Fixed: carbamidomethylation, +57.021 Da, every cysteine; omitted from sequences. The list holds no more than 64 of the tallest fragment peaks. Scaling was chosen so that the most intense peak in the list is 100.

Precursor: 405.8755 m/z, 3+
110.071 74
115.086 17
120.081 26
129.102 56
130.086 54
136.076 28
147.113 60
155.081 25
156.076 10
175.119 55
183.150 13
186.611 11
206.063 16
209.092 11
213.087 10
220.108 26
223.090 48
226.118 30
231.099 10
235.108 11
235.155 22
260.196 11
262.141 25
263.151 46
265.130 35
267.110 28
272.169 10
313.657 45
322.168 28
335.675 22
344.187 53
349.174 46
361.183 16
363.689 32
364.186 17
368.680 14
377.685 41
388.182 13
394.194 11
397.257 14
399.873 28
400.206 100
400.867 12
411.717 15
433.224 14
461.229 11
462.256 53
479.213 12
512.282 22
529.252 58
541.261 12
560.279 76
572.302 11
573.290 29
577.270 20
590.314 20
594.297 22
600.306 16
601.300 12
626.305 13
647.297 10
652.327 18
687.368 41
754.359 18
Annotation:
400.206 → b3
110.071 → imm(H)
147.113 → y1
529.252 → b4
129.102 → y1-H2O
130.086 → y1-NH3
462.256 → y4
344.187 → y6²⁺
349.174 → y3
263.151 → b2
313.657 → b5²⁺
377.685 → b6²⁺
687.368 → y6
265.130 → b4²⁺
226.118 → internal PQ
573.290 → y5-NH3
267.110 → internal HE
399.873 → precursor-H2O³⁺
262.141 → y2
235.155 → a2
335.675 → y6-NH3²⁺
590.314 → y5
754.359 → b6
368.680 → b6-H2O²⁺
626.305 → b5
541.261 → internal PQLSD
572.302 → y5-H2O
Shortlist:
#1 (+26)-VHHEPQLSDK [90%]
Modified residues: an acetaldehyde adduct on the N-terminus | Theoretical neutral mass: 1214.6044 Da | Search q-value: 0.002 | Species: Mus musculus | Neutral mass: 1214.605 Da | Residues whose order the peaks leave open: V1-H2

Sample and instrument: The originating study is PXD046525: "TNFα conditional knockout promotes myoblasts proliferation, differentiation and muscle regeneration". The sample under study is from Mus musculus. Protease for the digest: trypsin. Fragmentation by HCD; spectra measured on Orbitrap Exploris 480.